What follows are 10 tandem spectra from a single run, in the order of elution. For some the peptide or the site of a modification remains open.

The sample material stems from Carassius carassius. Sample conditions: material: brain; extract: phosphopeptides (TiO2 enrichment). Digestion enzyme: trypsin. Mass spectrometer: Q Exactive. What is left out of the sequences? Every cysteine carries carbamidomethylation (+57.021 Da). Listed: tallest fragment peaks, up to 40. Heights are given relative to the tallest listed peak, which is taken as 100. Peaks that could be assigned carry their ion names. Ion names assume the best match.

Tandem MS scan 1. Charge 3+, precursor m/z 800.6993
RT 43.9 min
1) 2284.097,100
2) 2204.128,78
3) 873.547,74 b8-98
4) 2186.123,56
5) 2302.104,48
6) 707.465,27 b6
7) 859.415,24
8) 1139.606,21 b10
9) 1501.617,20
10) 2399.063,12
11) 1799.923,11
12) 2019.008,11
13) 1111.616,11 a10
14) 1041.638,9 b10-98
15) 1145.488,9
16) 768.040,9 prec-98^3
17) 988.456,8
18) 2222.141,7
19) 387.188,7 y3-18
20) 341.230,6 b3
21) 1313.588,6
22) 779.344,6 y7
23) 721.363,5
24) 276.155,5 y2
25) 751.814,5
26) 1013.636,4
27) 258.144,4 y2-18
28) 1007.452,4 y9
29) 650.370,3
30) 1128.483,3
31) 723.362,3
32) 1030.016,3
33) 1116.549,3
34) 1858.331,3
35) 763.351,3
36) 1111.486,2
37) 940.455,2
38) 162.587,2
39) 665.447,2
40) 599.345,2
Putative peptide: IARPIRPS[Phospho]PASS[Phospho]VESATDEEK
Confidence: low, 55%
Alternatives: IARPIRPS[Phospho]PAS[Phospho]SVESATDEEK [very low, 30%]

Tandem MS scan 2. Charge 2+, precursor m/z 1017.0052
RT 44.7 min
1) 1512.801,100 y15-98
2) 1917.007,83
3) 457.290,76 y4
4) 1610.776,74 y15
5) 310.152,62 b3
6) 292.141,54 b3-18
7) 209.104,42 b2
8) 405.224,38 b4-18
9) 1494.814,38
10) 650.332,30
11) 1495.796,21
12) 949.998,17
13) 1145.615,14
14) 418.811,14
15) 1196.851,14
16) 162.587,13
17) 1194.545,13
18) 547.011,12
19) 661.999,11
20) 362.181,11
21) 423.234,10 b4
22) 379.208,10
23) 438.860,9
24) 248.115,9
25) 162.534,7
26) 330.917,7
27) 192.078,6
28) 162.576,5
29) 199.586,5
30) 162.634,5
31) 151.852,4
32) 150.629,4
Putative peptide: AHTLPATVSLTTESS[Phospho]PGKR
Confidence: low, 40%
Alternatives: AHTLPATVS[Phospho]LTTESSPGKR [very low, 5%]

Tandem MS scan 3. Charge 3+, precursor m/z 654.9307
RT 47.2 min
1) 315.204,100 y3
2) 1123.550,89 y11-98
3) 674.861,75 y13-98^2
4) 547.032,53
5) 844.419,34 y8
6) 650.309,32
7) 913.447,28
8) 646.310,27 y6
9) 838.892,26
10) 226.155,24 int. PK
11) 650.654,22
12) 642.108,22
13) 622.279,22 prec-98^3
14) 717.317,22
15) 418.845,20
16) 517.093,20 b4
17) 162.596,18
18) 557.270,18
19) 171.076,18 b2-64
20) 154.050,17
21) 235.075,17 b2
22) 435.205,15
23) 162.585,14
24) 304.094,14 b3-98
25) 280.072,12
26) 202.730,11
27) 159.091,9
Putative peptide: SM[Oxidation]S[Phospho]DPKPLS[Phospho]PTSEDPAK
Confidence: medium, 75%
Alternatives: S[Phospho]M[Oxidation]SDPKPLS[Phospho]PTSEDPAK [very low, 15%]

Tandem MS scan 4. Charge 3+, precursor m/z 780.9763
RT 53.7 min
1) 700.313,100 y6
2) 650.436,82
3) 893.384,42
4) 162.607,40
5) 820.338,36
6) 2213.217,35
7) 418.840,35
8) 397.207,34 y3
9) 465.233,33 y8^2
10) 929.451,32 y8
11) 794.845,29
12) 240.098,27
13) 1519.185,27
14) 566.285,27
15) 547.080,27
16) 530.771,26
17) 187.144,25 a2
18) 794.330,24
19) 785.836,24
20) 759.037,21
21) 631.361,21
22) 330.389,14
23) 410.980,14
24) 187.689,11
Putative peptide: LTQQS[Phospho]SS[Phospho]FEEDTKSTDSYK
Confidence: very low, 15%
Alternatives: LTQQS[Phospho]S[Phospho]SFEEDTKSTDSYK [very low, 10%]; LT[Phospho]QQS[Phospho]SSFEEDTKSTDSYK [very low, 10%]; LTQQSS[Phospho]S[Phospho]FEEDTKSTDSYK [very low, 10%]

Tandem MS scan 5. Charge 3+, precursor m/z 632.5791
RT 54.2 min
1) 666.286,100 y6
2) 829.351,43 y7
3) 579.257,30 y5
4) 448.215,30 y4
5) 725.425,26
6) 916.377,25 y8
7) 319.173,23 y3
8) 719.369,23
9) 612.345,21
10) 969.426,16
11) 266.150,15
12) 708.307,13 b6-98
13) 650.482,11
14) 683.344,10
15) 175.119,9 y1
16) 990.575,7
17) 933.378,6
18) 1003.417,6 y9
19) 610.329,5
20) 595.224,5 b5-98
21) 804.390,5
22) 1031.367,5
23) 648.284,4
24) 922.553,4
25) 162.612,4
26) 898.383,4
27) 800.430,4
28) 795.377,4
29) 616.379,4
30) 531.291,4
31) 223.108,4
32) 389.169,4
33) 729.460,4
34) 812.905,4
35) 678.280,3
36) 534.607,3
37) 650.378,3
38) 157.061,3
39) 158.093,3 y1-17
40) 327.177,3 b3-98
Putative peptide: S[Phospho]RTTS[Phospho]LSSSYSMEGSR
Confidence: very low, 35%
Alternatives: S[Phospho]RTT[Phospho]SLSSSYSMEGSR [very low, 25%]; SRT[Phospho]TS[Phospho]LSSSYSMEGSR [very low, 15%]; SRT[Phospho]T[Phospho]SLSSSYSMEGSR [very low, 10%]

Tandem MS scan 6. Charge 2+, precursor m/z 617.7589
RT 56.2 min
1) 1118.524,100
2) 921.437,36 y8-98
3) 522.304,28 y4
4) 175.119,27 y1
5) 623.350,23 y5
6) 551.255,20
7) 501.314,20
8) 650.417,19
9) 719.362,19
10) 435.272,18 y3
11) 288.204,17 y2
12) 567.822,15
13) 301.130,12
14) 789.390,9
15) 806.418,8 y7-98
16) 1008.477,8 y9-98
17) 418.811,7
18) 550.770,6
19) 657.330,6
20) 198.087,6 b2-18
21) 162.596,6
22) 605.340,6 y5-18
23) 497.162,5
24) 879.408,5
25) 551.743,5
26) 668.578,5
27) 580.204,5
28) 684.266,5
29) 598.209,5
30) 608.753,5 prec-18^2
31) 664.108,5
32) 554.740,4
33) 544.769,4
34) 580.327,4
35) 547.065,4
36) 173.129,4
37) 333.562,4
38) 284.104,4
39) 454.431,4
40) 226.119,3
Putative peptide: QSDS[Phospho]NTSFLR
Confidence: fairly high, 95%

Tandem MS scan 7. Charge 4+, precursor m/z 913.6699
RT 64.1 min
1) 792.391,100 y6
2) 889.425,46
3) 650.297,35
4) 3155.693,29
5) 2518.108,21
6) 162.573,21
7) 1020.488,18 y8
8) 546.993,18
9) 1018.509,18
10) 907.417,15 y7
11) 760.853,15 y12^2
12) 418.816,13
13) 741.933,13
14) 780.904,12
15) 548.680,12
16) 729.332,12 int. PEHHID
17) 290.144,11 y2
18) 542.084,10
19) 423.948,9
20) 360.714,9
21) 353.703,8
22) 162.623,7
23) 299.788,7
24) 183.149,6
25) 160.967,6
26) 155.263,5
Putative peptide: GSYSSQHSHLGSELRPLQS[Phospho]PEHHIDPIYEDR
Confidence: very low, 25%
Alternatives: GSYS[Phospho]SQHSHLGSELRPLQSPEHHIDPIYEDR [very low, 5%]; GSYSS[Phospho]QHSHLGSELRPLQSPEHHIDPIYEDR [very low, 5%]; GSYSSQHS[Phospho]HLGSELRPLQSPEHHIDPIYEDR [very low, 5%]

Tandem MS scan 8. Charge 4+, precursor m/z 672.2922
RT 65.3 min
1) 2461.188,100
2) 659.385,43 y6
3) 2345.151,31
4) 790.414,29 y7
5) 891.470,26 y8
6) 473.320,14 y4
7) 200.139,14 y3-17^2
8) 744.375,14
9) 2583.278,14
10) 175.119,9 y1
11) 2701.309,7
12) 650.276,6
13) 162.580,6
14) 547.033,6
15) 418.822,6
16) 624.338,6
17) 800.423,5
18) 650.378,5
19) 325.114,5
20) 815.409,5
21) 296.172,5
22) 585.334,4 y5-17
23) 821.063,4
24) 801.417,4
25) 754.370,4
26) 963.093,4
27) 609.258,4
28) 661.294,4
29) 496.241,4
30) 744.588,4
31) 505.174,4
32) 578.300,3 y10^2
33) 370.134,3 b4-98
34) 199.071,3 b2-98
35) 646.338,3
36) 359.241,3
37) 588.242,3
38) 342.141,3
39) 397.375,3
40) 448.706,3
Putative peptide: ES[Phospho]GNSTMGRTSLDDTYTMGEGLKR
Confidence: very low, 25%
Alternatives: ESGNS[Phospho]TMGRTSLDDTYTMGEGLKR [very low, 20%]; ESGNSTMGRTS[Phospho]LDDTYTMGEGLKR [very low, 20%]; ESGNST[Phospho]MGRTSLDDTYTMGEGLKR [very low, 10%]

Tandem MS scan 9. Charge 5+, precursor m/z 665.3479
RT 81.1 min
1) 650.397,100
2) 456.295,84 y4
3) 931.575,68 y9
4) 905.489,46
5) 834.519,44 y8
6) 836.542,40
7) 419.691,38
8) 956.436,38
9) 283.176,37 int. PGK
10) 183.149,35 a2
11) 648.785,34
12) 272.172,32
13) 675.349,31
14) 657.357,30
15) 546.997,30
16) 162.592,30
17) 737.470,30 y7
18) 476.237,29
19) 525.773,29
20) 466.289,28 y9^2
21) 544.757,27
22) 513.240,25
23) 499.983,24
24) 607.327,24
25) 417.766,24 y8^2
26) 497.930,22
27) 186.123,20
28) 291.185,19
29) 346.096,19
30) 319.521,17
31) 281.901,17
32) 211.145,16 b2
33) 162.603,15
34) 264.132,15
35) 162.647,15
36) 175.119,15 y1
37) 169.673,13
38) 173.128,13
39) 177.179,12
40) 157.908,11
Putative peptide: LPPGKPSAGDVNRPFS[Phospho]PPVHSSSPPPLAPLAR
Confidence: very low, 25%
Alternatives: LPPGKPS[Phospho]AGDVNRPFSPPVHSSSPPPLAPLAR [very low, 10%]; LPPGKPSAGDVNRPFSPPVHSSS[Phospho]PPPLAPLAR [very low, 10%]; LPPGKPSAGDVNRPFSPPVHS[Phospho]SSPPPLAPLAR [very low, 10%]

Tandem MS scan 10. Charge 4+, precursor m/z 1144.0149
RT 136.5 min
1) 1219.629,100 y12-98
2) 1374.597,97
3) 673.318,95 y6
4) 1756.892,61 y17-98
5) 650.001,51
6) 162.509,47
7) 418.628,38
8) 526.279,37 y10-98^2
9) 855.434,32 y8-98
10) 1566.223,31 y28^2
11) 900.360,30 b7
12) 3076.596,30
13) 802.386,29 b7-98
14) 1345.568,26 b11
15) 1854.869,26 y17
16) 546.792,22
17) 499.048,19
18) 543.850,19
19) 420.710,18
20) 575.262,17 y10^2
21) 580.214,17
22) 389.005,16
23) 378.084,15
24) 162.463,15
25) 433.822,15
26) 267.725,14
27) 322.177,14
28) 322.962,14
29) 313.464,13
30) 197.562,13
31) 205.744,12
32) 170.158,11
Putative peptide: RLSDS[Phospho]NFMSNLPNGYMSDLQRPDPPQQSPAPVLS[Phospho]PGSQER
Confidence: very low, 30%
Alternatives: RLS[Phospho]DSNFMSNLPNGYMSDLQRPDPPQQSPAPVLS[Phospho]PGSQER [very low, 30%]